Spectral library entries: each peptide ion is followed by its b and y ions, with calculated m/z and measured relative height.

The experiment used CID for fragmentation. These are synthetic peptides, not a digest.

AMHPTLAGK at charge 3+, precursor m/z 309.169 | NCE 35
mz[138.089]=4 (y3 2+)
mz[147.113]=3 (y1)
mz[170.576]=3 (b3 2+)
mz[194.631]=3 (y4 2+)
mz[203.085]=4 (b2)
mz[204.134]=7 (y2)
mz[245.155]=1 (y5 2+)
mz[275.171]=33 (y3)
mz[293.682]=36 (y6 2+)
mz[326.168]=4 (b6 2+)
mz[340.144]=13 (b3)
mz[362.211]=62 (y7 2+)
mz[388.255]=10 (y4)
mz[390.197]=4 (b8 2+)
mz[427.731]=100 (y8 2+)
mz[437.197]=1 (b4)
mz[489.303]=1 (y5)
mz[538.244]=7 (b5)
mz[586.356]=7 (y6)
mz[651.328]=1 (b6)
mz[722.365]=1 (b7)

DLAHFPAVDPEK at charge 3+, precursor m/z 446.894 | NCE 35
mz[147.113]=1 (y1)
mz[187.108]=1 (y3 2+)
mz[219.111]=1 (b4 2+)
mz[229.118]=10 (b2)
mz[244.621]=4 (y4 2+)
mz[276.155]=1 (y2)
mz[292.645]=1 (b5 2+)
mz[294.155]=6 (y5 2+)
mz[300.155]=1 (b3)
mz[341.171]=5 (b6 2+)
mz[373.208]=15 (y3)
mz[376.690]=13 (b7 2+)
mz[378.200]=3 (y7 2+)
mz[426.224]=17 (b8 2+)
mz[483.738]=6 (b9 2+)
mz[488.235]=17 (y4)
mz[520.264]=3 (y9 2+)
mz[532.264]=1 (b10 2+)
mz[555.783]=100 (y10 2+)
mz[584.283]=4 (b5)
mz[587.304]=17 (y5)
mz[596.785]=1 (b11 2+)
mz[612.325]=1 (y11 2+)
mz[658.341]=3 (y6)
mz[681.336]=1 (b6)
mz[752.373]=8 (b7)
mz[755.393]=2 (y7)
mz[851.441]=1 (b8)
mz[902.462]=1 (y8)
mz[966.468]=1 (b9)
mz[1063.521]=1 (b10)

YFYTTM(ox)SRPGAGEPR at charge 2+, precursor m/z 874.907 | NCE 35
mz[272.172]=59 (y2)
mz[311.139]=3 (b2)
mz[342.177]=1 (y7 2+)
mz[401.214]=4 (y3)
mz[420.228]=1 (y8 2+)
mz[458.236]=3 (y4)
mz[463.744]=2 (y9 2+)
mz[474.202]=4 (b3)
mz[529.273]=4 (y5)
mz[533.737]=2 (b8 2+)
mz[537.261]=2 (y10 2+)
mz[575.250]=3 (b4)
mz[582.263]=2 (b9 2+)
mz[586.294]=2 (y6)
mz[587.785]=2 (y11 2+)
mz[610.774]=1 (b10 2+)
mz[638.309]=2 (y12 2+)
mz[646.292]=1 (b11 2+)
mz[674.803]=3 (b12 2+)
mz[676.298]=4 (b5)
mz[683.347]=50 (y7)
mz[719.841]=7 (y13 2+)
mz[739.324]=2 (b13 2+)
mz[793.375]=4 (y14 2+)
mz[823.333]=3 (b6)
mz[839.448]=11 (y8)
mz[910.365]=1 (b7)
mz[926.480]=3 (y9)
mz[1066.466]=15 (b8)
mz[1073.516]=3 (y10)
mz[1163.519]=1 (b9)
mz[1174.563]=1 (y11)
mz[1220.541]=2 (b10)
mz[1275.611]=1 (y12)
mz[1291.578]=1 (b11)
mz[1348.599]=1 (b12)
mz[1477.642]=100 (b13)
mz[1574.694]=1 (b14)

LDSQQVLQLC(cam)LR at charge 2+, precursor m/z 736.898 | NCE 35
mz[229.118]=1 (b2)
mz[288.203]=7 (y2)
mz[316.150]=1 (b3)
mz[401.734]=1 (y6 2+)
mz[444.209]=4 (b4)
mz[448.234]=56 (y3)
mz[451.268]=1 (y7 2+)
mz[515.297]=1 (y8 2+)
mz[561.318]=65 (y4)
mz[572.267]=11 (b5)
mz[579.327]=3 (y9 2+)
mz[622.843]=17 (y10 2+)
mz[671.336]=33 (b6)
mz[680.356]=2 (y11 2+)
mz[689.376]=72 (y5)
mz[784.420]=21 (b7)
mz[802.460]=100 (y6)
mz[901.529]=43 (y7)
mz[912.479]=25 (b8)
mz[1025.563]=26 (b9)
mz[1029.587]=26 (y8)
mz[1157.646]=2 (y9)
mz[1185.593]=6 (b10)
mz[1244.678]=2 (y10)
mz[1298.677]=7 (b11)
mz[1359.705]=1 (y11)

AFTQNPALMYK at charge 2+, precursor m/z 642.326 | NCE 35
mz[219.113]=5 (b2)
mz[310.176]=25 (y2)
mz[313.173]=1 (y5 2+)
mz[320.160]=8 (b3)
mz[441.217]=26 (y3)
mz[448.219]=2 (b4)
mz[482.750]=6 (y8 2+)
mz[554.301]=12 (y4)
mz[562.262]=20 (b5)
mz[606.808]=32 (y10 2+)
mz[625.338]=100 (y5)
mz[722.391]=26 (y6)
mz[730.352]=1 (b7)
mz[836.433]=20 (y7)
mz[843.436]=64 (b8)
mz[964.492]=8 (y8)
mz[974.476]=11 (b9)
mz[1065.540]=9 (y9)
mz[1137.540]=2 (b10)

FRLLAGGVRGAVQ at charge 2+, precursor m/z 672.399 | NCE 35
mz[246.145]=5 (y2)
mz[304.177]=24 (b2)
mz[317.182]=1 (y3)
mz[358.216]=4 (b7 2+)
mz[372.212]=3 (y8 2+)
mz[374.203]=2 (y4)
mz[407.730]=1 (y9 2+)
mz[407.750]=1 (b8 2+)
mz[417.261]=5 (b3)
mz[464.272]=2 (y10 2+)
mz[485.801]=42 (b9 2+)
mz[514.312]=10 (b10 2+)
mz[530.305]=18 (y5)
mz[530.345]=18 (b4)
mz[549.830]=35 (b11 2+)
mz[599.364]=100 (b12 2+)
mz[601.382]=13 (b5)
mz[629.373]=5 (y6)
mz[658.404]=8 (b6)
mz[686.394]=10 (y7)
mz[715.425]=5 (b7)
mz[743.416]=52 (y8)
mz[814.453]=76 (y9)
mz[814.493]=76 (b8)
mz[927.537]=43 (y10)
mz[970.594]=3 (b9)
mz[1027.616]=1 (b10)
mz[1040.621]=78 (y11)
mz[1098.653]=2 (b11)
mz[1196.722]=1 (y12)
mz[1197.721]=2 (b12)